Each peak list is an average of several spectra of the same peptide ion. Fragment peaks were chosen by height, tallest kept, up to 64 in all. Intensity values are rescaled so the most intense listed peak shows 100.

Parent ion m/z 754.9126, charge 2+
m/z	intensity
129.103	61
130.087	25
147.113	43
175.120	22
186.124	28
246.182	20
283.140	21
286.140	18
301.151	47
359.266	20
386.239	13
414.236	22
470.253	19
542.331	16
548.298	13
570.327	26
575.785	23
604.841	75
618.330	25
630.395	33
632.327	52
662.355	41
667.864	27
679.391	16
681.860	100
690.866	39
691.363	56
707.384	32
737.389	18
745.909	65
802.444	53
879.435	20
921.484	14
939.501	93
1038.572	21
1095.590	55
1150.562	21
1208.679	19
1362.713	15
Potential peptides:
1. GKDLGVHGDRDLVK (confidence 99%)
Modified residues: none | Molecular formula: C64H109N21O21 | Bonds covered: 10 of 13
Matched peaks: y1-H2O 129.103, y1-NH3 130.087, y1 147.113, b2 186.124, y2 246.182, b3-H2O 283.140, int. DLG 286.140, b3 301.151, y3 359.266, a4 386.239, b4 414.236, y8(2+) 470.253, a6 542.331, y10(2+) 548.298, b6 570.327, b11(2+) 575.785, y11(2+) 604.841, y5 630.395, b12(2+) 632.327, y12(2+) 662.355, a7 679.391, b13(2+) 681.860, b7 707.384, p-H2O(2+) 745.909, y7 802.444, b9 879.435, y8-H2O 921.484, y8 939.501, y9 1038.572, y10 1095.590, b11 1150.562, y11 1208.679, b13 1362.713

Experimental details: Sample species: Escherichia coli. Fragmentation used: HCD.